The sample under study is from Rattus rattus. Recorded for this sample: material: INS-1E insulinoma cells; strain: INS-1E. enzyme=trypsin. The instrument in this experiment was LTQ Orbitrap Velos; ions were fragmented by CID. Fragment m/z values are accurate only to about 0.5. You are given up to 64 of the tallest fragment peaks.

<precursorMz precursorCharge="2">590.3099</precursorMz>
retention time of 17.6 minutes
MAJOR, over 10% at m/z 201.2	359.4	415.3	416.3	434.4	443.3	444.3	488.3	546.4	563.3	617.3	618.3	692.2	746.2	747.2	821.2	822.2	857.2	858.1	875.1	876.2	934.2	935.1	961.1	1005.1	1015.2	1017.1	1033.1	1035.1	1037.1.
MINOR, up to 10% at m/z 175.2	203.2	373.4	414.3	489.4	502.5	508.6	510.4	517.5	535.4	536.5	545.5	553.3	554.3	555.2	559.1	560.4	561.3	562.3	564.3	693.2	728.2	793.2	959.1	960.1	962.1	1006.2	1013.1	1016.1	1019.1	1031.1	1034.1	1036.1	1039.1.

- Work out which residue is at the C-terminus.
  Arginine [R].

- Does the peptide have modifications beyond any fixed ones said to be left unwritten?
  Yes. What should be reported: an iTRAQ 8-plex tag on the N-terminus.

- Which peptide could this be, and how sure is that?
  [+304.2054]-EEEELAR
Estimated confidence: high, 98%

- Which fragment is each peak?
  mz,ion
175.2,y1+
359.4,y3+
488.3,y4+
617.3,y5+
746.2,y6+
434.4,b1+
563.3,b2+
692.2,b3+
821.2,b4+
535.4,a2+
489.4,y4+ iso1
564.3,b2+ iso1
618.3,y5+ iso1
693.2,b3+ iso1
747.2,y6+ iso1
822.2,b4+ iso1

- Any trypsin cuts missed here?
  Count: 0.

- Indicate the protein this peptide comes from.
  STAM-binding protein (Stambp, Q8R424, Rattus norvegicus), residues 128 to 134; number of other genes with the same peptide: 1.

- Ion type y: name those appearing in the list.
  y1, y3, y4, y5 and y6.

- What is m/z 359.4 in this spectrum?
  The annotation at m/z 359.4 is y3+, which stands for the last 3 residues (LAR), charge 1+.